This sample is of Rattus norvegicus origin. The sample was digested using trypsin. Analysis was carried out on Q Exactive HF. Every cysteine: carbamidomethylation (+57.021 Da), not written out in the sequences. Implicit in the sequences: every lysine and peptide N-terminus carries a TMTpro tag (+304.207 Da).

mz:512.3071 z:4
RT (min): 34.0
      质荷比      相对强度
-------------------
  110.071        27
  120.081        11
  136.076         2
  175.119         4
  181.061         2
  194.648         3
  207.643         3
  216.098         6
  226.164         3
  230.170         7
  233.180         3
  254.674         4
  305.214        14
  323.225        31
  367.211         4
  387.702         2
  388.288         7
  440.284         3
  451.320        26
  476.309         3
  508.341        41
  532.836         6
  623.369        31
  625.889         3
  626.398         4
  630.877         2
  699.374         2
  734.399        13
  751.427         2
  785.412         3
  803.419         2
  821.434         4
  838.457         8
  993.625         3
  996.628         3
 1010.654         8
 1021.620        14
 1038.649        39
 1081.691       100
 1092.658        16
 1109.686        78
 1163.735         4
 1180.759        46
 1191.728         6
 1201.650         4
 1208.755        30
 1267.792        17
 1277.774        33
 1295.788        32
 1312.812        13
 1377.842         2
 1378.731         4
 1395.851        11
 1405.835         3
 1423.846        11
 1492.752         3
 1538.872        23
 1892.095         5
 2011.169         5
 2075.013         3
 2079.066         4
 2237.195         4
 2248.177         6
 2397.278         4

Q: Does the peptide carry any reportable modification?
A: Negative.

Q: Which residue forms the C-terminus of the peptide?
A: Lysine, symbol K.

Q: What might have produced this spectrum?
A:
* RPRPLNAVSQDGK	high

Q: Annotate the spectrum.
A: [(216.098, "SQ internal"), (226.164, "y1(2+)"), (254.674, "y2(2+)"), (305.214, "cleaved tag"), (367.211, "y4-18(2+)"), (451.320, "y1"), (508.341, "y2"), (623.369, "y3"), (734.399, "y4-17"), (751.427, "y4"), (821.434, "y5-17"), (838.457, "y5"), (1010.654, "a6"), (1021.620, "b6-17"), (1038.649, "b6"), (1081.691, "a7"), (1092.658, "b7-17"), (1109.686, "b7"), (1180.759, "a8"), (1191.728, "b8-17"), (1208.755, "b8"), (1267.792, "a9"), (1277.774, "b9-18"), (1295.788, "b9"), (1395.851, "a10"), (1405.835, "b10-18"), (1423.846, "b10"), (1538.872, "b11")]

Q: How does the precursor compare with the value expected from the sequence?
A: Calc. m/z 512.3071, error +0.1 ppm.

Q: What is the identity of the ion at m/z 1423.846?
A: The peak at m/z 1423.846 is the ion b10, which here means the first 10 residues (RPRPLNAVSQ), charge 1+.

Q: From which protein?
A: Y-box-binding protein 3 (Ybx3, Q62764), residues 327 to 339.